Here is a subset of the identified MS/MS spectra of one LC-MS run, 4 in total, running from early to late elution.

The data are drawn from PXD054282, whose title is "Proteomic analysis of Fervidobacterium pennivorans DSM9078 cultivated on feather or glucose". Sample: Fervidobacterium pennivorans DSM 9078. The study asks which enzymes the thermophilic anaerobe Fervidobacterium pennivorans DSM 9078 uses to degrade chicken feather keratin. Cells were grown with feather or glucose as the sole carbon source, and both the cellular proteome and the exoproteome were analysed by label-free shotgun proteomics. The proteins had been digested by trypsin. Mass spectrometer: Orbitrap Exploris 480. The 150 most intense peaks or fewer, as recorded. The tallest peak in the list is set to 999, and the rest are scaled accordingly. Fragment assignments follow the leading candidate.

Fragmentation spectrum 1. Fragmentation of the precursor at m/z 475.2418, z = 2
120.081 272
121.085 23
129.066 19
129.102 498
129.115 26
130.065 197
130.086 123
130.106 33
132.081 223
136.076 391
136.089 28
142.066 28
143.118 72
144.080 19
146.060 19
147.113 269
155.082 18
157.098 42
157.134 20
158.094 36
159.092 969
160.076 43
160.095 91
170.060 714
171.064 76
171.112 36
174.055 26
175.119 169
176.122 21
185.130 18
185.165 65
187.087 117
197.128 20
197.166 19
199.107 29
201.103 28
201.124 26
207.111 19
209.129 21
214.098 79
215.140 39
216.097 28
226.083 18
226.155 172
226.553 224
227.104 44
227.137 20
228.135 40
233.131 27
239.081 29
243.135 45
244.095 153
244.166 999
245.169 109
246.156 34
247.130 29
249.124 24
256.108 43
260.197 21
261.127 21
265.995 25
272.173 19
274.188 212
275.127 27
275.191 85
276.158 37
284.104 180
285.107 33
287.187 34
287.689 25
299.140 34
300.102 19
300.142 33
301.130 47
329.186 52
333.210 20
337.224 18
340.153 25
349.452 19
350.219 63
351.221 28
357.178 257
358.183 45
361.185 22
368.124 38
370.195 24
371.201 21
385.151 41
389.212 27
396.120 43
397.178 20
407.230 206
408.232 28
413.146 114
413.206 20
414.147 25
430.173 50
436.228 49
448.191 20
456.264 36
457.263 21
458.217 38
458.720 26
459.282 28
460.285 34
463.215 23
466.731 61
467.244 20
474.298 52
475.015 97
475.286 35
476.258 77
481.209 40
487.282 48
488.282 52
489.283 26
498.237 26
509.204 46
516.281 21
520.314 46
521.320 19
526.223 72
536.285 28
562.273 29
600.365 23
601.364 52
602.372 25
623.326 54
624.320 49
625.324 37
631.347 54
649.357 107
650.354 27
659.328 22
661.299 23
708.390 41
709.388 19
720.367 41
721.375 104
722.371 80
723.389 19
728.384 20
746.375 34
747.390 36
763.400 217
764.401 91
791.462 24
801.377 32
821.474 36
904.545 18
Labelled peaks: y1 +K 147.113; y2 +P 244.166; y3 +Y 407.230; y4 +L 520.314; y5 +E 649.357; y6 +N 763.400; b2 +WN 301.130; b3 +E 430.173; y1-H2O 129.102; y1-NH3 130.086; y2-H2O 226.155; y2-NH3 227.137; y5-H2O 631.347; y6-NH3 746.375; b2-NH3 284.104; b3-NH3 413.146; precursor-NH3^2+ 466.731; int EL-CO 215.140; int NE-CO 216.097; int NE-H2O 226.083; int EL 243.135; int NE 244.095; int NEL 357.178; Imm-Y 136.076; Imm-W 159.092; Imm-W iso1 160.095; y2 iso1 245.169; b2-NH3 iso1 285.107; int NEL iso1 358.183; y3 iso1 408.232; b3-NH3 iso1 414.147; y4 iso1 521.320; y5 iso1 650.354; y6 iso1 764.401
Plausible peptides:
1. WNELYPK	99%
Monoisotopic mass: 948.4705 Da | Intensity explained: 49% | Residues the ladder does not order: none

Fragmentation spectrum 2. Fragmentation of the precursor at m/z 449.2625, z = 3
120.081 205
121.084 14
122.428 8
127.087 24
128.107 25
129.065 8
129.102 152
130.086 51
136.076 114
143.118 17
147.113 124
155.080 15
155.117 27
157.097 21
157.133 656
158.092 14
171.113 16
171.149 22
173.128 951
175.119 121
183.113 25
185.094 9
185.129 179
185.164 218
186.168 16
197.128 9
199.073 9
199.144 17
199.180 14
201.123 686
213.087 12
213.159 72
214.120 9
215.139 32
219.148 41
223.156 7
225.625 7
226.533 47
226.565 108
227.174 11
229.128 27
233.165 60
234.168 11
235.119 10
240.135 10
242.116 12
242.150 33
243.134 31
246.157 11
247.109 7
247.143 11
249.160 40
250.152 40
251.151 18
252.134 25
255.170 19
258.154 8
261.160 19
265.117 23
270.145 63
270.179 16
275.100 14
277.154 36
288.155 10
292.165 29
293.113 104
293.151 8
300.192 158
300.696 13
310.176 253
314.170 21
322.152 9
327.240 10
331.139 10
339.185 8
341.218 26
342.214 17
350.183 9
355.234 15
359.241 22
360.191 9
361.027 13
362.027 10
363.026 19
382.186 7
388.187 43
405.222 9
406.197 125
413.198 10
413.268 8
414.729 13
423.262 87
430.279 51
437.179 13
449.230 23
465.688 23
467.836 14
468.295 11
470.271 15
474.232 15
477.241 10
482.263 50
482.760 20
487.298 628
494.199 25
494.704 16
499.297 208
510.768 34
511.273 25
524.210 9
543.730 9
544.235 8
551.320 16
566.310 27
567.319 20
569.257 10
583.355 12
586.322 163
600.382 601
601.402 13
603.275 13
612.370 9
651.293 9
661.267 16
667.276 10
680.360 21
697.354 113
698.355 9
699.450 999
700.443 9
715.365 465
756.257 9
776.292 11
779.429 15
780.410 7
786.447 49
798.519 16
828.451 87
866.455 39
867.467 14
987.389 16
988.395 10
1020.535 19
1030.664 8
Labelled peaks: y1 +K 147.113; y4 +KFE 551.320; y5 +E 680.360; y6 +V 779.429; y7 +S 866.455; y8^2+ +P 482.263; y9 +G 1020.535; y9^2+ 510.768; b2 +VI 213.159; y1-H2O 129.102; y1-NH3 130.086; y3-NH3 406.197; a2 185.164; Imm-F 120.081; Imm-F iso1 121.084; a2 iso1 186.168; y8^2+ iso1 482.760; y9^2+ iso1 511.273; y7 iso1 867.467
Plausible peptides:
1. VILGPSVEKFEK	90%
Monoisotopic mass: 1344.7653 Da | Intensity explained: 13% | Residues the ladder does not order: V1-I2, K9-E11

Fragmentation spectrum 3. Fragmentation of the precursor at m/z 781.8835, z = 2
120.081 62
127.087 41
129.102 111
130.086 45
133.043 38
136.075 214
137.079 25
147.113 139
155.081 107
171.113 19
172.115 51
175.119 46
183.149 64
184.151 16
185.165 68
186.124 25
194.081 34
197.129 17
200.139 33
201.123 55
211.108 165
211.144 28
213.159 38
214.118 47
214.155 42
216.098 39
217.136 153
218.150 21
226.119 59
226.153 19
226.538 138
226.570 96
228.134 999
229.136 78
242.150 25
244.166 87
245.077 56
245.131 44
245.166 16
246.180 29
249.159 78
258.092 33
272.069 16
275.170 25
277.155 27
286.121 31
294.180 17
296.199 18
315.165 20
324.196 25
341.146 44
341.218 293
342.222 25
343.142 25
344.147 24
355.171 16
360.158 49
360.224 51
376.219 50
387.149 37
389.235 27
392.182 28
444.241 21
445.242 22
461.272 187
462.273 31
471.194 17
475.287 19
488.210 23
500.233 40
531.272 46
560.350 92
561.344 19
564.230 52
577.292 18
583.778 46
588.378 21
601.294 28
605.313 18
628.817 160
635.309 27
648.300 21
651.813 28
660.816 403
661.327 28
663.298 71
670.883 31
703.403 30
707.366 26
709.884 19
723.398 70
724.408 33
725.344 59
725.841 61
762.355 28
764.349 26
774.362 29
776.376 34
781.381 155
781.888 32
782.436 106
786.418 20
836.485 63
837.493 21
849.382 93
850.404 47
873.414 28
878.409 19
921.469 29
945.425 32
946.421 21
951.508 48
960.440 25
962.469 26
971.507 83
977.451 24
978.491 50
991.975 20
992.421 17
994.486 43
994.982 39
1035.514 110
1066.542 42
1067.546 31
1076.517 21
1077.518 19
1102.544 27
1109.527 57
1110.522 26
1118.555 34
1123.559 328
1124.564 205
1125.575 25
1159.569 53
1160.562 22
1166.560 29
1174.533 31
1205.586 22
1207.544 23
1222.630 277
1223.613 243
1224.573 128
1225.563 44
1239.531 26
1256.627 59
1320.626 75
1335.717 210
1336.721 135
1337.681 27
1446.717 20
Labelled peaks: y1 +K 147.113; y3 +IE 389.235; y6 +EED 762.355; y7 +S 849.382; y8 +I 962.469; y9 +F 1109.527; y10 +D 1224.573; y12^2+ +PQ 725.344; b2 +LP 211.144; b5 +QDF 601.294; b10 1174.533; y1-H2O 129.102; y1-NH3 130.086; y8-NH3 945.425; y10-NH3 1207.544; a2 183.149; Imm-F 120.081; a2 iso1 184.151; y12^2+ iso1 725.841; y8-NH3 iso1 946.421; y9 iso1 1110.522
Plausible peptides:
1. LPQDFISEEDIEK	90%
Monoisotopic mass: 1561.7512 Da | Intensity explained: 11% | Residues the ladder does not order: E8-D10, I11-E12
Likely co-fragmented peptide: VQIVGDDLYVTNVK, 2+, precursor 781.92. Ions: b2 228.134; y2 246.180; b3 341.218; y3 360.224; y4 461.272; y6 723.398; y7 836.485; y8 951.508; y9 1066.542; y10 1123.559; y11 1222.630; y12 1335.717

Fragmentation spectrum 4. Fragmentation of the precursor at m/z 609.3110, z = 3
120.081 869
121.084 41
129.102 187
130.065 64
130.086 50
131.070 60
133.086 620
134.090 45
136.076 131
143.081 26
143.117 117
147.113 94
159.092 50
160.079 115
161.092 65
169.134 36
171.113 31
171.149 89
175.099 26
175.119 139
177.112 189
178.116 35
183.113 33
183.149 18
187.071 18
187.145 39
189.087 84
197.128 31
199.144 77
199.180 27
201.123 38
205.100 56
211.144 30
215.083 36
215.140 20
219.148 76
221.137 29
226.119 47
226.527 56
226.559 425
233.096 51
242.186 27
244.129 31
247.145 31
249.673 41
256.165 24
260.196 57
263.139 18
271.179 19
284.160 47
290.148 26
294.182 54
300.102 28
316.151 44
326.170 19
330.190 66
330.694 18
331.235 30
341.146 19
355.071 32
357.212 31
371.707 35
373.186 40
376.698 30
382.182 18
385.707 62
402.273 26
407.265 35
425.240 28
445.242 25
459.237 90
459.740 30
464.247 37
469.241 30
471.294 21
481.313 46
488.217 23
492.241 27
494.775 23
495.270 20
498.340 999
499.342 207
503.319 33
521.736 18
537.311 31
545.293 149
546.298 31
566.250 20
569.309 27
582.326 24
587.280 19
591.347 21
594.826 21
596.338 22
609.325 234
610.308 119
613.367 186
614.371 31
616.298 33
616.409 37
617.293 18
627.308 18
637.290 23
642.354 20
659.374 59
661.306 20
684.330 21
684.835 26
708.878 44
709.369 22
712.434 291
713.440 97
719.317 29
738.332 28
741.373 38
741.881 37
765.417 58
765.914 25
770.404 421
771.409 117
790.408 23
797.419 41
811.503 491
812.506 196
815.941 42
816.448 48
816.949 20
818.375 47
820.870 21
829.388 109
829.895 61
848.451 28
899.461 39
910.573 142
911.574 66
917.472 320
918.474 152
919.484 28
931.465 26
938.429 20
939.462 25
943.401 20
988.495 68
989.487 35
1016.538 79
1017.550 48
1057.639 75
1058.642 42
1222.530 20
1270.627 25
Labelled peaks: y1 +K 147.113; y2 +L 260.196; y3 +A 331.235; y4 +A 402.273; y10^2+ 569.309; y14^2+ 797.419; b2 +MT 233.096; y1-H2O 129.102; y1-NH3 130.086; y2-H2O 242.186; y10-CH4SO^2+ 537.311; y14-CH4SO^2+ 765.417; b2-H2O 215.083; b8-NH3^2+ 488.217; a2 205.100; Imm-F 120.081; Imm-F iso1 121.084; y14-CH4SO^2+ iso1 765.914
Plausible peptides:
1. MTLLDDM(+15.99)REVFGAALK	90%
Monoisotopic mass: 1824.9114 Da | Intensity explained: 15% | Residues the ladder does not order: M1-T2, L3-D6, M7-G12